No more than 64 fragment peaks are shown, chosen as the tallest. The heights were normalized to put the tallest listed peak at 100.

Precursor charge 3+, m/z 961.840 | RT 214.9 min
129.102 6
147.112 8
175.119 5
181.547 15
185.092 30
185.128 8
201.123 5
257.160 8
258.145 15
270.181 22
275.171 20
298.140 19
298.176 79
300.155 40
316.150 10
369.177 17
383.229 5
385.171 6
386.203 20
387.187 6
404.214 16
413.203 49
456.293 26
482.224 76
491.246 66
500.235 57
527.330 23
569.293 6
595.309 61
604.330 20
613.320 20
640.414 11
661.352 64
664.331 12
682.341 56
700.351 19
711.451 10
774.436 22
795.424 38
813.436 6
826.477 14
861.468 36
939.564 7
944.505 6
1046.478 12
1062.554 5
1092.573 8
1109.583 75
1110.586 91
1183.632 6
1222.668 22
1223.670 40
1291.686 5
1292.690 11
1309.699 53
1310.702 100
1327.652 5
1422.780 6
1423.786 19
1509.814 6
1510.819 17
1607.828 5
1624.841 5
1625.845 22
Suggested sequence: AFEEAEK[Propionyl]NAPAIIFIDELDAIAPK[Propionyl]R (30%)
Assignments:
175.12	y(1)
456.29	y(3)
527.33	y(4)
640.41	y(5)
711.45	y(6)
826.48	y(7)
939.56	y(8)
1183.63	y(10)
1046.48	b(9)
1327.65	b(12)
664.33	b(12)++

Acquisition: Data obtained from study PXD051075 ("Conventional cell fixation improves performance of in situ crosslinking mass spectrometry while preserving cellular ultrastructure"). Species listed for the study: Escherichia coli and Homo sapiens. Sample conditions: strain: A549; material: cells; treatment: no fixation; dose: 1 mM labeling reagent; time: 30 min labeling; medium: Ham's F-12K with 10% FBS. Digested with trypsin. Acquisition: HCD on Orbitrap Eclipse.